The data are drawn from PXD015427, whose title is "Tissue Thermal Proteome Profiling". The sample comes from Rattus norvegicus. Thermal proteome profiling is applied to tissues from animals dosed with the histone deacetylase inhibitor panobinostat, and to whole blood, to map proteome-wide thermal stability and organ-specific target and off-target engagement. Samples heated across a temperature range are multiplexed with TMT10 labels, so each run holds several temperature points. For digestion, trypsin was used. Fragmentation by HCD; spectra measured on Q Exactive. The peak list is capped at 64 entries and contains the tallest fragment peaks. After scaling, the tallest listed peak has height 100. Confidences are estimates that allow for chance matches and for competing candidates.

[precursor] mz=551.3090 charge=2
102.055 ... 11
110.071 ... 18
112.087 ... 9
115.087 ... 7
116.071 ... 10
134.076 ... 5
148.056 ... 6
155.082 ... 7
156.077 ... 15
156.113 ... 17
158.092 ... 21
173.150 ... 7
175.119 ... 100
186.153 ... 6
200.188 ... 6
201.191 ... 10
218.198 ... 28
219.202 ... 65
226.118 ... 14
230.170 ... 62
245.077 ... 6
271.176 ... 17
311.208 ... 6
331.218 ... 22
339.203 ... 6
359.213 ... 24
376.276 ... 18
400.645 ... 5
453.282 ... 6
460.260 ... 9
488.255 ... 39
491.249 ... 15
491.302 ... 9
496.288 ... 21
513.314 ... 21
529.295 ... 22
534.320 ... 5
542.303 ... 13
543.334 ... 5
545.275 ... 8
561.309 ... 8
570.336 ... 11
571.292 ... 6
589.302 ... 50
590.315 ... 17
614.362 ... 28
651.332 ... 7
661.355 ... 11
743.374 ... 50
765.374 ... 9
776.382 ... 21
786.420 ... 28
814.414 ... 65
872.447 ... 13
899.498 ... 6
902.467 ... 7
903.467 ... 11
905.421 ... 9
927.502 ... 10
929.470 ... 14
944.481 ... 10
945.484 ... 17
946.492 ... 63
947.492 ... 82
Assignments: 102.06 [immonium E], 112.09 [immonium R-NH3], 155.08 [internal PG], 158.09 [y1-NH3], 175.12 [y1], 226.12 [internal PGA], 230.17 [cleaved tag], 271.18 [y2-NH3], 331.22 [a1], 339.20 [internal PGAL], 359.21 [b1], 460.26 [a2], 488.26 [b2], 496.29 [y5-NH3], 513.31 [y5], 542.30 [p-H2O²⁺], 561.31 [a3], 571.29 [b3-H2O], 589.30 [b3], 614.36 [y6], 743.37 [b5], 786.42 [a6], 814.41 [b6], 899.50 [a7], 927.50 [b7]
What it could be:
  [TMT6plex]-EETPGALR, probability 98%
PTMs: a TMT 6/10/11-plex tag on the N-terminus
Theoretical neutral mass: 1100.6029 Da
Explained intensity: 52%
Precursor neutral mass: 1100.603 Da